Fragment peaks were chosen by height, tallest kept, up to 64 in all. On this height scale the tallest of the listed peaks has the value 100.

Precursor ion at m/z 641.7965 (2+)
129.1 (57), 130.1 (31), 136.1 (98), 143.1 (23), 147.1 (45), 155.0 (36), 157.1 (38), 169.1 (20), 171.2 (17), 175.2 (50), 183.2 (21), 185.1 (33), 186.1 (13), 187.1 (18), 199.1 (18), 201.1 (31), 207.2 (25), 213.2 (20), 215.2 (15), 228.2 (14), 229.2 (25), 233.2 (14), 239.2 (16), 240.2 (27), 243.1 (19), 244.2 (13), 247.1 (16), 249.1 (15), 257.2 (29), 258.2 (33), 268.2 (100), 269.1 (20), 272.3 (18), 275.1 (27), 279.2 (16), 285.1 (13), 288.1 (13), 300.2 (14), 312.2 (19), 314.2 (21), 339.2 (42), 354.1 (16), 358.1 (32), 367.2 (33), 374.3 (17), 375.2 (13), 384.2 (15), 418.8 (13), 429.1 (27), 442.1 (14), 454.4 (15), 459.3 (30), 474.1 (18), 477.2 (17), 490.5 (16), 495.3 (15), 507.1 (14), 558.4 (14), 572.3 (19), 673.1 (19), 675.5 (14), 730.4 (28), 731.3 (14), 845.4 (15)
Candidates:
1. [-17.0265]-QYYDGTIFHR, 99%
Modifications: ammonia loss on the N-terminus; Elemental formula: C60H79N15O17; Precursor error: +0.5 ppm; Intensity explained: 27%; Bonds covered: 7 of 9; Neutral mass: 1281.578 Da; Stretches of unproven order: Q1-Y2, G5-T6
Matched peaks: 136.1 = imm. Y | 157.1 = y1-H2O | 175.2 = y1 | 247.1 = a2 | 257.2 = b2-H2O | 258.2 = b2-NH3 | 275.1 = b2 | 312.2 = y2 | 459.3 = y3 | 572.3 = y4 | 730.4 = y6 | 731.3 = y6 isotope | 845.4 = y7

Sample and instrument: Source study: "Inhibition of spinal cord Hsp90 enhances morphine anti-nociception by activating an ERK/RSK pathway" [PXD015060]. The sample derives from Mus musculus. Recorded for this sample: material: spinal cord lysate; extract: SDS-PAGE gel slice, in-gel trypsin digest. These spectra were measured on Orbitrap Fusion Lumos. Fragment m/z values are accurate only to about 0.5.